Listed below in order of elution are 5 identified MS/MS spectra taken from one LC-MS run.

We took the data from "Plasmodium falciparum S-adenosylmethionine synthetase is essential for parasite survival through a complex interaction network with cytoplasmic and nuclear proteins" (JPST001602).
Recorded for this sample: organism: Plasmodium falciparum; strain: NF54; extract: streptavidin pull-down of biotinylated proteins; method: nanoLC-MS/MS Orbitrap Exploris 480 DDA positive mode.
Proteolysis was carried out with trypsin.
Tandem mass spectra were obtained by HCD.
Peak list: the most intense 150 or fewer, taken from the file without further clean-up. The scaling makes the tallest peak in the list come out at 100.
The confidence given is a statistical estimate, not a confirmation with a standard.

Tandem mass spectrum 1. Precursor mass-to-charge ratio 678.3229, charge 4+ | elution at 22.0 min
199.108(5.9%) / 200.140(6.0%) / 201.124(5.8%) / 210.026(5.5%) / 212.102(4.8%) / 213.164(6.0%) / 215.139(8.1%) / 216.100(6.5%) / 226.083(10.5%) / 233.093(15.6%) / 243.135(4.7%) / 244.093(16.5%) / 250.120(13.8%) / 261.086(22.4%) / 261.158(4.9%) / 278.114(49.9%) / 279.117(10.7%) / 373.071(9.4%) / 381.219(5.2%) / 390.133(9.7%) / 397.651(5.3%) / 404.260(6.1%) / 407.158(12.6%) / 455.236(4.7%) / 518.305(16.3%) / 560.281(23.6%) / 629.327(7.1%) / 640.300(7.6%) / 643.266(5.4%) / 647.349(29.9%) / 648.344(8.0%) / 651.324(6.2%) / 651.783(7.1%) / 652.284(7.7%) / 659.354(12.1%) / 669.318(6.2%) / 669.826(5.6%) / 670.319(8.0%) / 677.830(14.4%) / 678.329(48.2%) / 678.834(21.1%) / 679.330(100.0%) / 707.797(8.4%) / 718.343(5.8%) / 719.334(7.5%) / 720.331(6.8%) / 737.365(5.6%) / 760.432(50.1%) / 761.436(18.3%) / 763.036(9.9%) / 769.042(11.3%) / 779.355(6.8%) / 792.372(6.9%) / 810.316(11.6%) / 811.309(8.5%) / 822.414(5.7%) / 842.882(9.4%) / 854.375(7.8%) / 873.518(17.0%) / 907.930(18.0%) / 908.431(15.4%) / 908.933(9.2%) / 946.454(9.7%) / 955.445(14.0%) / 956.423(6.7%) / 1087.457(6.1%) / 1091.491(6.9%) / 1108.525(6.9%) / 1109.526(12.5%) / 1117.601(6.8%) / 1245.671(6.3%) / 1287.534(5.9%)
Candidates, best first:
  YNEPTYKPNNDEENEIIENTKR 90%
Formula: C115H176N32O44
Theoretical neutral mass: 2709.2518 Da
Cleavages seen: 8 of 21
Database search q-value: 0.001
Interpreted peaks:
ion	m/z
a2	250.120
b2-17	261.086
b2	278.114
b2 isotope	279.117
b3-17	390.133
y3	404.260
b3	407.158
y4	518.305
y5	647.349
y6	760.432
y6 isotope	761.436
y7	873.518
y15^2+	907.930
y15^2+ isotope	908.431
y15^2+ 2nd isotope	908.933

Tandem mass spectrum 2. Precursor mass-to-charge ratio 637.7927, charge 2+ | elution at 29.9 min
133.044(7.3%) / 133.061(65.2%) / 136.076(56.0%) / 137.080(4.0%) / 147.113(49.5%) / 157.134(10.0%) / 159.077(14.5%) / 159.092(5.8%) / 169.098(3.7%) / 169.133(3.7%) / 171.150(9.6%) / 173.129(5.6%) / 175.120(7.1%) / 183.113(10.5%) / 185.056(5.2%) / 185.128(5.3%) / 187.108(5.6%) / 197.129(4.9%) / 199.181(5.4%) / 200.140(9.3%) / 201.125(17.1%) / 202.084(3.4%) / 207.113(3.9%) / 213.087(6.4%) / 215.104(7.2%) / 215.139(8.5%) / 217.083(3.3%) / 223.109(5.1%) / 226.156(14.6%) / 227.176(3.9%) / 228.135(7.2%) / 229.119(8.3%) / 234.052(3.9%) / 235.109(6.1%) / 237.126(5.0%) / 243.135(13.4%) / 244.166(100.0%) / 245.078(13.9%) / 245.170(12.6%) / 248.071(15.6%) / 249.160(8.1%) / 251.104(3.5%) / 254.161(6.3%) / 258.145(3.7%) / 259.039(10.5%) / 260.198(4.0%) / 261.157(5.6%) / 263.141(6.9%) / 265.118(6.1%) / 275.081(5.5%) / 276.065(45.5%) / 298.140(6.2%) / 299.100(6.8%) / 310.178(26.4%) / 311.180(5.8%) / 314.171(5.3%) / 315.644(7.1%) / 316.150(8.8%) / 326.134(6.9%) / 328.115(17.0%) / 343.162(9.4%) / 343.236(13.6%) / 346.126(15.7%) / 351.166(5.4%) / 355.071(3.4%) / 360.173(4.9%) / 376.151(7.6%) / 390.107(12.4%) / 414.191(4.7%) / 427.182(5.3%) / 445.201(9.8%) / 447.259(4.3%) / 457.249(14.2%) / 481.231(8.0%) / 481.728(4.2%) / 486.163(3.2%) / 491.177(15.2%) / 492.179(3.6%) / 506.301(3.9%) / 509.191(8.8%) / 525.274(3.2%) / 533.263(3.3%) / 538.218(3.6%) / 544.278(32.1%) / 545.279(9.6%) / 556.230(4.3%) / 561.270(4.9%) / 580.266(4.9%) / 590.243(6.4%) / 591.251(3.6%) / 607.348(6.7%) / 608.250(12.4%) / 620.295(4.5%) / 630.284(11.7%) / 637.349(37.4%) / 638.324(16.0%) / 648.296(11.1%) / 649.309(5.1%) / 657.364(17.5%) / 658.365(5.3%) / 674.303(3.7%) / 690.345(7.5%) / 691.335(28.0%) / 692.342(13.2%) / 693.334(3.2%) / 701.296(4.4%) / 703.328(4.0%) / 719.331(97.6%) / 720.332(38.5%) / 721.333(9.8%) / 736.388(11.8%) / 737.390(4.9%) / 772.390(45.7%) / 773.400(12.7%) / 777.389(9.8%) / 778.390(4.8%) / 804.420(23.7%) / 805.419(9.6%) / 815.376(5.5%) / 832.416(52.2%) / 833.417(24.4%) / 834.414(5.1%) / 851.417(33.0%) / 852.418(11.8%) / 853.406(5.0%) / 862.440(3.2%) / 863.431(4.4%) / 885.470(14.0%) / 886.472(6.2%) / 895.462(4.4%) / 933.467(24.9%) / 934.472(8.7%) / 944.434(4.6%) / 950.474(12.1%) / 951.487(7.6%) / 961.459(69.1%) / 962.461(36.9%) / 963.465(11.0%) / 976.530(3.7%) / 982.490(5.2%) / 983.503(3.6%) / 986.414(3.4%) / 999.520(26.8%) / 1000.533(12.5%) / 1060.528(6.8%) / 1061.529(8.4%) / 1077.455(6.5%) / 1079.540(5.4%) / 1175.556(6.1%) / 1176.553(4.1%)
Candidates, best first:
  DC[Carbamidomethyl]NIDISFYK 99%
Formula: C56H83N13O19S
Theoretical neutral mass: 1273.5649 Da
Cleavages seen: 8 of 9
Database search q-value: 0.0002
Interpreted peaks:
ion	m/z
immonium C(cam)	133.044
immonium Y	136.076
immonium Y isotope	137.080
y1	147.113
a2	248.071
b2	276.065
int(DIS-18)	298.140
y2	310.178
y2 isotope	311.180
int(DIS)	316.150
int(NID)	343.162
b3	390.107
y3	457.249
b4-17	486.163
y4	544.278
y4 isotope	545.279
y5	657.364
y5 isotope	658.365
y6	772.390
y6 isotope	773.400
y7	885.470
y7 isotope	886.472
y8-17	982.490
y8	999.520

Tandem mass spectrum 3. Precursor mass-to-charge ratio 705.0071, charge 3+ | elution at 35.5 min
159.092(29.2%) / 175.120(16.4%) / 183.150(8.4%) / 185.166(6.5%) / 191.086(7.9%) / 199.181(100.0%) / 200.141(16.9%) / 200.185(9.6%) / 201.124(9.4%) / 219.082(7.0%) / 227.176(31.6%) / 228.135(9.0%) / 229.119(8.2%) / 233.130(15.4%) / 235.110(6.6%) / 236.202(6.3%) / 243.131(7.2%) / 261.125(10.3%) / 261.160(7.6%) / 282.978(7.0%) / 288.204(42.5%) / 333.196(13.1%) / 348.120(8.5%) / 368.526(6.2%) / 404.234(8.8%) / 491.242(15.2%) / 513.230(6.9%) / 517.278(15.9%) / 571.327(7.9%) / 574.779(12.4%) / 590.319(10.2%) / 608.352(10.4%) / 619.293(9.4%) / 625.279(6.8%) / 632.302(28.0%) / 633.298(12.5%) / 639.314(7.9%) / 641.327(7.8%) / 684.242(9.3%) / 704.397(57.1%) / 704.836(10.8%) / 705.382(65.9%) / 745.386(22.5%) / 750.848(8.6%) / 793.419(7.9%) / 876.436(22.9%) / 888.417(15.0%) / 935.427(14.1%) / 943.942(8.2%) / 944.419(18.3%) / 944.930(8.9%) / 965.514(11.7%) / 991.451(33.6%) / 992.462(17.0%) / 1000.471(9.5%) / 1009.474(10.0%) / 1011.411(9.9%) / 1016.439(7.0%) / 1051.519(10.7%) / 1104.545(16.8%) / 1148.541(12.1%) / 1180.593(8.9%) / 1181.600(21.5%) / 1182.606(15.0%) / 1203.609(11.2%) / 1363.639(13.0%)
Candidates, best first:
  LIEEQHC[Carbamidomethyl]VLDMLDNDLR 99%
Formula: C88H145N25O31S2
Theoretical neutral mass: 2111.9980 Da
Cleavages seen: 13 of 16
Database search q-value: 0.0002
Interpreted peaks:
ion	m/z
y1	175.120
a2	199.181
a2 isotope	200.185
int(LD-28)	201.124
b2	227.176
int(LD)	229.119
y2	288.204
y4	517.278
b10^2+	619.293
y5	632.302
y6	745.386
y12^2+	750.848
y7	876.436
y15-17^2+	935.427
y15^2+	943.942
y8	991.451
y8 isotope	992.462
y16^2+	1000.471
b8	1009.474
y9	1104.545
y10	1203.609
y11	1363.639

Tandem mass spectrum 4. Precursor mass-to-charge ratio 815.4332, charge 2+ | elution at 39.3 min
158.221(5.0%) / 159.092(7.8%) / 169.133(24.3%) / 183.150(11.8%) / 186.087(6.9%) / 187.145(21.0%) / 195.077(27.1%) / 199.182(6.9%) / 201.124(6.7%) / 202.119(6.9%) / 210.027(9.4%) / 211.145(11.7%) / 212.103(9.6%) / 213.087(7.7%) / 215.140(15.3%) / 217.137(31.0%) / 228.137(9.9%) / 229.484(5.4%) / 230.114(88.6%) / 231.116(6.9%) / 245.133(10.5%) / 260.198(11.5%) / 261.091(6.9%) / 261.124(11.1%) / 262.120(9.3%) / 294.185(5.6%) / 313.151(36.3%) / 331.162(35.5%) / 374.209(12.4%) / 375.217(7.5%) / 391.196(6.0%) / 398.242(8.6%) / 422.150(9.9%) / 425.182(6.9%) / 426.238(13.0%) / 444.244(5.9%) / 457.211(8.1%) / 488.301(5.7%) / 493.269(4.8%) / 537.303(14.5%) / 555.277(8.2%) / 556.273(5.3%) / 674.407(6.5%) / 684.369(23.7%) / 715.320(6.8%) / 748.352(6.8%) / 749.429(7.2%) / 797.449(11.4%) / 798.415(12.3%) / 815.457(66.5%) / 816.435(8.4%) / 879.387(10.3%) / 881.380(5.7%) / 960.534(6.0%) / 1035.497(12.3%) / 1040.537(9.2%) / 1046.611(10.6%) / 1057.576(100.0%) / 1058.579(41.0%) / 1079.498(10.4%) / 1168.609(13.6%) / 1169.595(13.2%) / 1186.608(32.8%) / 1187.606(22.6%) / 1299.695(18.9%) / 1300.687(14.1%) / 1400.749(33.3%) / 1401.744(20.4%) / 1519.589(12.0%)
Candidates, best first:
  TQTIEPYLFNYLK 99%
Formula: C78H116N16O22
Theoretical neutral mass: 1628.8450 Da
Cleavages seen: 9 of 12
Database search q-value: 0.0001
Interpreted peaks:
ion	m/z
int(TI-28)	187.145
a2	202.119
b2-18	212.103
b2-17	213.087
int(TI)	215.140
b2	230.114
b2 isotope	231.116
y2	260.198
int(PY)	261.124
int(FN)	262.120
b3-18	313.151
b3	331.162
int(PYL)	374.209
int(NYL)	391.196
int(FNY)	425.182
b4-18	426.238
b4	444.244
y4	537.303
b5-18	555.277
y5	684.369
y6	797.449
y7	960.534
y8-17	1040.537
y8	1057.576
y8 isotope	1058.579
y9-18	1168.609
y9-17	1169.595
y9	1186.608
y9 isotope	1187.606
y10	1299.695
y10 isotope	1300.687
y11	1400.749
y11 isotope	1401.744

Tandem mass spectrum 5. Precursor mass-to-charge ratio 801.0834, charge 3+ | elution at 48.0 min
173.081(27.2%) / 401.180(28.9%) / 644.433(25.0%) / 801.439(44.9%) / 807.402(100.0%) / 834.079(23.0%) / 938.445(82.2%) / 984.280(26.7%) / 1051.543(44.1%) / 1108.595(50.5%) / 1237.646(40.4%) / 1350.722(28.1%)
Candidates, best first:
  HEVAQLEMIIEGDYEVALTIK 90%
Formula: C107H173N25O35S
Theoretical neutral mass: 2400.2247 Da
Cleavages seen: 6 of 20
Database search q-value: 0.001
Interpreted peaks:
ion	m/z
y6	644.433
b7	807.402
b8	938.445
y10	1108.595
y11	1237.646
y12	1350.722